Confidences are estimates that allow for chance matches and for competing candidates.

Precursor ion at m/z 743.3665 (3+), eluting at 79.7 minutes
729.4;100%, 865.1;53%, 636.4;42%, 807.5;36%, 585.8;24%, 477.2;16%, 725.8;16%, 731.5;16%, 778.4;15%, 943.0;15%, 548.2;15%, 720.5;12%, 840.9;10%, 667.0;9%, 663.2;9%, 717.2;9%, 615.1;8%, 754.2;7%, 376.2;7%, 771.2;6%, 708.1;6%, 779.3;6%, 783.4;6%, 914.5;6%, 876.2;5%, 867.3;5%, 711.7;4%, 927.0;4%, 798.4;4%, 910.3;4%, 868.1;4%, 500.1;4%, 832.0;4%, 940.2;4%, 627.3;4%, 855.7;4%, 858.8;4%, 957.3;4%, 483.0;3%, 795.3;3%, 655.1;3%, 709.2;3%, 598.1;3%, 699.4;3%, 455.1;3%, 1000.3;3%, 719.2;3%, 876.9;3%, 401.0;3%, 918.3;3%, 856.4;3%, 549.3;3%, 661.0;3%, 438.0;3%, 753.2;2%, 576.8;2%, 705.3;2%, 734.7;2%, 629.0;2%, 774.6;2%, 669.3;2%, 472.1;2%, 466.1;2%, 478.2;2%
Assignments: 376.2 -> y1, 477.2 -> y2, 478.2 -> y2 iso1, 548.2 -> y3, 549.3 -> y3 iso1, 615.1 -> y8^2+, 663.2 -> y4, 725.8 -> b11^2+, 729.4 -> b5, 778.4 -> y5, 779.3 -> y5 iso1, 840.9 -> b13^2+, 943.0 -> y15^2+, 1000.3 -> b8
Likeliest peptide: (+229.16)-NDNGVDGVWTYDDATK(+229.16), probability 99%
Modifications: a TMT 6/10/11-plex tag on the N-terminus and a TMT 6/10/11-plex tag on K16; Elemental formula: C91[13C]8H148N22[15N]2O34; Calculated mass: 2227.0799 Da; Share of listed intensity explained: 39%; Backbone bonds with an ion: 8 of 15; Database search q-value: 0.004; Organism: Streptococcus sp.; Observed mass: 2227.078 Da; Termini: one end was not made by the enzyme; Order not shown by the fragments: D2-V5, D6-V8, W9-Y11

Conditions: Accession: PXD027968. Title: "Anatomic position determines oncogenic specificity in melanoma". The analysed material came from Homo sapiens. The sample: strain: WM3918; material: melanoma cells; genotype: CRKL overexpression; extract: anti-V5 immunoprecipitation; multiplexed groups: V5-tagged CRKL bait (6 replicates) and untagged CRKL control (5 replicates). enzyme=trypsin. Spectra were recorded on Orbitrap Fusion Lumos using CID fragmentation. Low-resolution MS/MS; allow 0.5 m/z on fragment masses.